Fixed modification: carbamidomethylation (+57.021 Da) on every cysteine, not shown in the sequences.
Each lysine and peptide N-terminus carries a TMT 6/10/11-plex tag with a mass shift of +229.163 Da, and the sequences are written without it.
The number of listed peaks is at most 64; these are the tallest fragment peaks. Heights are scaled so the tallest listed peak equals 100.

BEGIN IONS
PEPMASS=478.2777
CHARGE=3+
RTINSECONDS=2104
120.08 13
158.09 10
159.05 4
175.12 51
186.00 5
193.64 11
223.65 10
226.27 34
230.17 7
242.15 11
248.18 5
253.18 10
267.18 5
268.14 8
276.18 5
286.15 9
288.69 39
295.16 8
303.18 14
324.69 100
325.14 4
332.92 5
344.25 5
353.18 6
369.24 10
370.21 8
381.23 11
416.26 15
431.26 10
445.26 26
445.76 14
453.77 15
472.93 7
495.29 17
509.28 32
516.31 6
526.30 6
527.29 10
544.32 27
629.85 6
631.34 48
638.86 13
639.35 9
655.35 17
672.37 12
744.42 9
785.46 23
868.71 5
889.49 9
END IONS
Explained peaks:
175.12 y1 +R
303.18 y2 +Q
416.26 y3 +L
544.32 y4 +Q
672.37 y5 +Q
785.46 y6 +L
193.64 b1²⁺ +R
267.18 b2²⁺ +F
324.69 b3²⁺ +D
381.23 b4²⁺ +L
889.49 b5 +Q
445.26 b5²⁺
509.28 b6²⁺ +Q
158.09 y1-NH3
286.15 y2-NH3
527.29 y4-NH3
655.35 y5-NH3
516.31 b2-NH3
631.34 b3-NH3
744.42 b4-NH3
242.15 int(LQ)
370.21 int(LQQ)
120.08 imm F
230.17 intact tag
Peptide call: RFDLQQLQR - very strong, 99%
Modifications: only the fixed ones | Precursor error: -2.6 ppm | Explained intensity: 65% | Cleavages seen: 8 of 8 | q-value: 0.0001 | Measured neutral mass: 1431.811 Da | Order not fixed by the main ion series: none

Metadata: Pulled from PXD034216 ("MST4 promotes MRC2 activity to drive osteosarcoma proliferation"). Taxonomy: Homo sapiens. The sample: strain: SaOS-2; material: osteosarcoma cells; tmt mix: MST4 overexpression and empty vector control, three replicates each. Digestion protease: trypsin. The instrument in this experiment was Orbitrap Fusion; ions were fragmented by HCD.